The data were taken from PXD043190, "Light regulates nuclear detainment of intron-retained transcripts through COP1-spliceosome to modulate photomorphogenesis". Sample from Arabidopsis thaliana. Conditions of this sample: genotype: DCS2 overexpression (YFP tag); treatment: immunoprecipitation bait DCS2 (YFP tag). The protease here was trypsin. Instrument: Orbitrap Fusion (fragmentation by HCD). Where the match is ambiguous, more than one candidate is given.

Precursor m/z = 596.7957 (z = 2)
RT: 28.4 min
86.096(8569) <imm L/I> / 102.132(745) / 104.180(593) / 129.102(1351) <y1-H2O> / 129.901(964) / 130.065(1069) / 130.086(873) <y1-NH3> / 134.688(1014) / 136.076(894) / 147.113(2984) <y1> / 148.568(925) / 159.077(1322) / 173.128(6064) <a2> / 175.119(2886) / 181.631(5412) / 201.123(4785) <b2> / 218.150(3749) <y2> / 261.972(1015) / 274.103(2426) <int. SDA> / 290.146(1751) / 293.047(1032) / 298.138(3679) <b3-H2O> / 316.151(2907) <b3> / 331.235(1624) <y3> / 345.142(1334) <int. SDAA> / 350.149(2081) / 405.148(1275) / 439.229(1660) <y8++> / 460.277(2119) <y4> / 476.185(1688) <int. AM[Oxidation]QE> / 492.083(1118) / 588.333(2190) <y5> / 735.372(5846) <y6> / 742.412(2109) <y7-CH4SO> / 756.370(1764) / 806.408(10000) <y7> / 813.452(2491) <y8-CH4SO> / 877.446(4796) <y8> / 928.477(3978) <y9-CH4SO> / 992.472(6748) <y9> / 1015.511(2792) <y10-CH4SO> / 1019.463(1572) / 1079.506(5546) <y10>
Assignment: LSDAAM[Oxidation]QEIAK
Match confidence: secure
Modifications: oxidation on M6 | Share of listed intensity explained: 77% | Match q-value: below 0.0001